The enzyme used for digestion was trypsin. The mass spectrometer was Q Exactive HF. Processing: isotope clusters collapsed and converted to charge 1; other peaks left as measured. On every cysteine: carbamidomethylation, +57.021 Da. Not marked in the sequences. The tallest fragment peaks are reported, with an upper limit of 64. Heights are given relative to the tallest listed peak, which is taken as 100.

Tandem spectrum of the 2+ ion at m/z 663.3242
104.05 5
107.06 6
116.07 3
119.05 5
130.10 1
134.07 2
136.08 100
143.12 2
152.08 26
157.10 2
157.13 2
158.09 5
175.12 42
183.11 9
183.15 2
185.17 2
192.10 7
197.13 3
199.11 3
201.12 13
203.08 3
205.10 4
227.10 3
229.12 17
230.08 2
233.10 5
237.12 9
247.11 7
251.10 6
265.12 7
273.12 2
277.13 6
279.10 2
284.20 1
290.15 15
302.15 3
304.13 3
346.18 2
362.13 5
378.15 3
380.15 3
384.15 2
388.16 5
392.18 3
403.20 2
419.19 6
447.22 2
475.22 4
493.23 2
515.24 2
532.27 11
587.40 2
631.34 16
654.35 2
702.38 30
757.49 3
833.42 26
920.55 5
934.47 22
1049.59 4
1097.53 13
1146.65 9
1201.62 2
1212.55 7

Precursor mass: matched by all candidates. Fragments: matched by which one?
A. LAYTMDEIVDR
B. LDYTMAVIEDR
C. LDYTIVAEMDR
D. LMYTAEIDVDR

Answer: B (LDYTMAVIEDR). b and y ion matches: 4 for A, 13 for B, 9 for C and 3 for D.

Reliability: 99%
Peak identities: 175.12 y1 +R; 290.15 y2 +D; 419.19 y3 +E; 532.27 y4 +I; 631.34 y5 +V; 702.38 y6 +A; 833.42 y7 +M; 934.47 y8 +T; 1097.53 y9 +Y; 1212.55 y10 +D; 229.12 b2 +LD; 392.18 b3 +Y; 493.23 b4 +T; 158.09 y1-NH3; 273.12 y2-NH3; 475.22 b4-H2O; 201.12 a2; 203.08 int MA; 205.10 int TM-CO; 233.10 int TM; 237.12 int YT-CO; 247.11 int YT-H2O; 251.10 int DY-CO; 265.12 int YT; 279.10 int DY; 302.15 int MAV; 304.13 int TMA; 362.13 int DYT-H2O; 380.15 int DYT; 403.20 int TMAV; 104.05 M immonium; 136.08 Y immonium